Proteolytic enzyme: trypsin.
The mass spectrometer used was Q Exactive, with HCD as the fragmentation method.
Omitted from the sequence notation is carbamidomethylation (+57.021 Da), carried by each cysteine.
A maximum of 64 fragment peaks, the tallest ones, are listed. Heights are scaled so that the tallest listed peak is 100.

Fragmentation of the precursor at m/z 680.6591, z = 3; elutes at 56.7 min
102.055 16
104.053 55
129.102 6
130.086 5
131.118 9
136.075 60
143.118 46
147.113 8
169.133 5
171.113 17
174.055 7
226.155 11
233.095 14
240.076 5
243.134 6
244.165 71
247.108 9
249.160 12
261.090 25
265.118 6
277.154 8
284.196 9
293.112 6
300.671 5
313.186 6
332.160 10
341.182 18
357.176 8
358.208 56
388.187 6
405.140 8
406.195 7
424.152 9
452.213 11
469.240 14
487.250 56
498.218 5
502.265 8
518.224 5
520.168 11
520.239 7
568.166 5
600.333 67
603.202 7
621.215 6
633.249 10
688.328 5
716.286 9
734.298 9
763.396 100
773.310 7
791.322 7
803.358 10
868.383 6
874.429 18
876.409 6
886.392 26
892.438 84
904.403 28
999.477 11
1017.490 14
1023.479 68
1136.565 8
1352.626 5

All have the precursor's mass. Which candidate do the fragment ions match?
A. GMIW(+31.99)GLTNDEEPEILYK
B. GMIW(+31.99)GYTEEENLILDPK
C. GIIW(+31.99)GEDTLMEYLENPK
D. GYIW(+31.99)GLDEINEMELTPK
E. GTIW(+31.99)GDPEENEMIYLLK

C, that is, GIIW(+31.99)GEDTLMEYLENPK. Matches among the b and y ions: 1 for A, 2 for B, 18 for C, 2 for D and 1 for E.

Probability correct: 0.90
Matched peaks:
763.396  y6
892.438  y7
244.165  y2
1023.479  y8
600.333  y5
136.075  imm(Y)
358.208  y3
487.250  y4
104.053  imm(M)
143.118  a2
904.403  b8
886.392  b8-H2O
261.090  int ME
874.429  y7-H2O
341.182  y3-NH3
171.113  b2
102.055  imm(E)
469.240  y4-H2O
1017.490  b9
233.095  int ME-CO
249.160  int YL-CO
999.477  b9-H2O
226.155  y2-H2O
520.168  int W(+31.99)GED
332.160  int IW(+31.99)
803.358  b7
424.152  int MEY
284.196  b3
147.113  y1
405.140  int W(+31.99)GE
357.176  int LEN
502.265  b4
1136.565  y9
277.154  int YL
406.195  int EYL
520.239  int YLEN
876.409  a8
243.134  int LE
265.118  int EY-CO
129.102  y1-H2O
388.187  int EYL-H2O
293.112  int EY
300.671  y5²⁺
688.328  b6
518.224  int IW(+31.99)GE
1352.626  y11
130.086  y1-NH3